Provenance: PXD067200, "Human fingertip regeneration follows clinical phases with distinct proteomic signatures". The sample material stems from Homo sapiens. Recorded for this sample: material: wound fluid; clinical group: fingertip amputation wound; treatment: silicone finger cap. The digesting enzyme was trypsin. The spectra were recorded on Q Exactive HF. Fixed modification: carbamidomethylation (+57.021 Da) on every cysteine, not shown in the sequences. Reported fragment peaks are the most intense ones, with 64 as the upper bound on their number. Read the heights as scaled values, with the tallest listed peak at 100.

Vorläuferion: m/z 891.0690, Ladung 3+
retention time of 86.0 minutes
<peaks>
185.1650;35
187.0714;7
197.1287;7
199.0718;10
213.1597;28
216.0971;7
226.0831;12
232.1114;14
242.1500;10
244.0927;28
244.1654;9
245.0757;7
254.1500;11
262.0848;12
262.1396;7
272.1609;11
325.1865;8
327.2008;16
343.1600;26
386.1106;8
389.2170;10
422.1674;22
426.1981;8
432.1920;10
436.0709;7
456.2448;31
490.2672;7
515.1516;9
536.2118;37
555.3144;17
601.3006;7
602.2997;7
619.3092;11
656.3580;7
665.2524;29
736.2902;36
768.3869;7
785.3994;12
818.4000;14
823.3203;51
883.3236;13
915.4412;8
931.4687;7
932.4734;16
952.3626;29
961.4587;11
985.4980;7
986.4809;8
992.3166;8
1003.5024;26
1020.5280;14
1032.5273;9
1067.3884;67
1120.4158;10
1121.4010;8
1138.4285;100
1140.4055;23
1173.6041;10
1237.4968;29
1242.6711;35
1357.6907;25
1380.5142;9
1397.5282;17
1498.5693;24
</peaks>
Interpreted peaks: -
Hits: no reliable match
Measured neutral mass: 2670.185 Da